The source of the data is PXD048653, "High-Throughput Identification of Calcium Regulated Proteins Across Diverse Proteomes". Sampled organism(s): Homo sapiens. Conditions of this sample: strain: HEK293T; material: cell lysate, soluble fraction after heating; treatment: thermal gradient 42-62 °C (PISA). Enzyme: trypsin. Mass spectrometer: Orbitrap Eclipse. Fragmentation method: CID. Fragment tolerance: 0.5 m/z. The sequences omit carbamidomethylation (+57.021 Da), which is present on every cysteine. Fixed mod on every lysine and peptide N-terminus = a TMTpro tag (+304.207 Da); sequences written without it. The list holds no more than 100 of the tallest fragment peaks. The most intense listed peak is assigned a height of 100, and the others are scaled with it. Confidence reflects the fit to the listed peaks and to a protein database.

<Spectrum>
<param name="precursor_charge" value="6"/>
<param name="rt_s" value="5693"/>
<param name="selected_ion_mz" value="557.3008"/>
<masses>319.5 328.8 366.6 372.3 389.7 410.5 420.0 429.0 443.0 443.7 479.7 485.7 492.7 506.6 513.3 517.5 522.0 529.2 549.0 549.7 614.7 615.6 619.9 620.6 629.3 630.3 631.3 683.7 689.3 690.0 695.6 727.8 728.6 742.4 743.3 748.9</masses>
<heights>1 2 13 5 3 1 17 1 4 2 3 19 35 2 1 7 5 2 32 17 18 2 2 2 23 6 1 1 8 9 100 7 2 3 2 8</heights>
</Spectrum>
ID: KFVLCPECENPETDLHVNPK [0.85]; else none of these [0.15]
Mods: only the fixed ones
Chemical formula: C129[13C]21H239N31[15N]6O43S2
Monoisotopic mass: 3337.7621 Da
Error: -0.3 ppm
Intensity explained: 38%
Bond coverage: 6 of 19
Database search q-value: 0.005
Species: Homo sapiens
Observed mass: 3337.761 Da
Annotated peaks:
443.0  b2 2+
485.7  y10 3+
492.7  b3 2+
549.0  b4 2+
614.7  y8 2+
629.3  b5 2+
727.8  y10 2+